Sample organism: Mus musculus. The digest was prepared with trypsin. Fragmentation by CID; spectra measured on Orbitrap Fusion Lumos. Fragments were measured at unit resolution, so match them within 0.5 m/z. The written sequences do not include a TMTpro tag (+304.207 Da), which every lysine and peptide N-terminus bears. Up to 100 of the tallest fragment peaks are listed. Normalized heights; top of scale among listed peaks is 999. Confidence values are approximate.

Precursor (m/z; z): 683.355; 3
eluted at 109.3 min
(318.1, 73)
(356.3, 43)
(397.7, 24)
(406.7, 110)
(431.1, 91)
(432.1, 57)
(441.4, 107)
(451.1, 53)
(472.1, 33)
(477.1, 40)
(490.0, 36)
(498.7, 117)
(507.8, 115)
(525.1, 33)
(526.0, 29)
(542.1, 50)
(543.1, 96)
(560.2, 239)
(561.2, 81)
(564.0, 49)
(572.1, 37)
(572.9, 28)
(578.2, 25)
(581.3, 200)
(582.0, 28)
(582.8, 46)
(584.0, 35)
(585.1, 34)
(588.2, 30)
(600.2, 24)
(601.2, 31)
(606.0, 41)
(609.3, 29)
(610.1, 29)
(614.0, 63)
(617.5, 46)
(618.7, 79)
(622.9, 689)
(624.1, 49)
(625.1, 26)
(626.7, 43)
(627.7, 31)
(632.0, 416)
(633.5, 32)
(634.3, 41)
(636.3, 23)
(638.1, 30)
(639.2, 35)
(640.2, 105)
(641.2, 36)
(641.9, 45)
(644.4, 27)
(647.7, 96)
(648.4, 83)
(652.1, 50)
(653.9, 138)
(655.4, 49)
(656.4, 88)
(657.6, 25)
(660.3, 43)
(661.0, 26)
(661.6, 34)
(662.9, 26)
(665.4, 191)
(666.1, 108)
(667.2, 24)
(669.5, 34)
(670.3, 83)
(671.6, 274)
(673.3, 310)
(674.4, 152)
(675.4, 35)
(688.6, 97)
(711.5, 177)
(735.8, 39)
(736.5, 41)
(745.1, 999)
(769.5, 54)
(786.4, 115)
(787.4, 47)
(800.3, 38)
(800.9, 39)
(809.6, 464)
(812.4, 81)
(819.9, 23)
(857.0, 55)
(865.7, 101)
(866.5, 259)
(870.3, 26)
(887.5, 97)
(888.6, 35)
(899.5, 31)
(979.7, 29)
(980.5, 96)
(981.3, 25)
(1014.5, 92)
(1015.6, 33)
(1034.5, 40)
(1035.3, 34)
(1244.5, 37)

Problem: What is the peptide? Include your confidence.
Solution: {"ATYATSDFTLLELNNA": "99%"}

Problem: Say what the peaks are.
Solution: 318.1 (y3), 431.1 (y4), 560.2 (y5), 673.3 (y6), 786.4 (y7), 887.5 (y8), 1034.5 (y9), 812.4 (b5), 406.7 (b5 2+), 899.5 (b6), 1014.5 (b7), 507.8 (b7 2+), 581.3 (b8 2+), 632.0 (b9 2+), 688.6 (b10 2+), 745.1 (b11 2+), 809.6 (b12 2+), 980.5 (b15 2+), 543.1 (y5-NH3), 656.4 (y6-NH3), 622.9 (b9-H2O 2+), 561.2 (y5 13C), 657.6 (y6-NH3 13C), 674.4 (y6 13C), 787.4 (y7 13C), 888.6 (y8 13C), 1015.6 (b7 13C)

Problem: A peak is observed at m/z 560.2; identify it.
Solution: Assignment for m/z 560.2: y5, i.e. the last 5 residues (ELNNA), charge 1+.

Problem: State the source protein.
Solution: Protease 1 (P15636, Achromobacter lyticus), residues 312 to 327.

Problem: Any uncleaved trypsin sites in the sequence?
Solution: No missed cleavages.

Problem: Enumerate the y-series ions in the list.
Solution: y3, y4, y5, y6, y7, y8 and y9.